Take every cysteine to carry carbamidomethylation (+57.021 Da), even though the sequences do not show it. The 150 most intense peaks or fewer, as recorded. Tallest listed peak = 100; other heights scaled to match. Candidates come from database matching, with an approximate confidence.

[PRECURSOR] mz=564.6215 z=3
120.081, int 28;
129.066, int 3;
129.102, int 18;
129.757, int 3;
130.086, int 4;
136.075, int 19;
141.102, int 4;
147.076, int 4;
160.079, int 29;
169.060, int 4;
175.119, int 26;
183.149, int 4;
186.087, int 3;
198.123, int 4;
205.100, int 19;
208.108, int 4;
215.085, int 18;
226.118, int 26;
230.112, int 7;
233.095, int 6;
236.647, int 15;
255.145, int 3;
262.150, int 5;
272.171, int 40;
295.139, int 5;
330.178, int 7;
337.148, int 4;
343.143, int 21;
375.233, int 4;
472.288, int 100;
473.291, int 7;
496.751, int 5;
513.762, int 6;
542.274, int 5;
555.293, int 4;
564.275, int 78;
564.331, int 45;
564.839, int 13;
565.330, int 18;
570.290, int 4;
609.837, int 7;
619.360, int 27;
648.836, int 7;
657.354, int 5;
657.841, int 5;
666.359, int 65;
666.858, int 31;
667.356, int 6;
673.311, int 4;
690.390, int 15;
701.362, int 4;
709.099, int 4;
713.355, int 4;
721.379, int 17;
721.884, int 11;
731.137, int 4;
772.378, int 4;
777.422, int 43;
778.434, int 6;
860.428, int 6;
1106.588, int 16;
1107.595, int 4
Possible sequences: {"MTQPQSK[+114.0429]SAFPLSR": 0.99}
Modifications: a diglycine remnant of ubiquitin on K7 | Elemental formula: C72H118N22O23S | Calculated monoisotopic mass: 1690.8461 Da | Mass error: -2.0 ppm | Cleavages seen: 10 of 13 | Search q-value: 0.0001 | Organism: Mus musculus
Peak assignments:
120.081  imm F
175.119  y1
198.123  int. QP-CO
205.100  a2
215.085  b2-H2O
226.118  int. QP
230.112  int. TQ
233.095  b2
236.647  y4 2+
262.150  y2
330.178  int. SK[+114.0429]
343.143  b3-H2O
375.233  y3
472.288  y4
473.291  y4 isotope
619.360  y5
657.354  y11-H2O 2+
657.841  y11-NH3 2+
666.359  y11 2+
666.858  y11 2+ isotope
667.356  y11 2+ 2nd isotope
690.390  y6
713.355  int. PQSK[+114.0429]SA
721.379  y12-H2O 2+
721.884  y12-H2O 2+ isotope
777.422  y7
1106.588  y9
1107.595  y9 isotope

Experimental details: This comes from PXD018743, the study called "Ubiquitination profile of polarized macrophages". Material from Mus musculus was analysed. Sample conditions: material: macrophages; treatment: vehicle (PBS); extract: K-ε-GG ubiquitin remnant peptide enrichment. Protease: trypsin. Instrument: Q Exactive (fragmentation by HCD).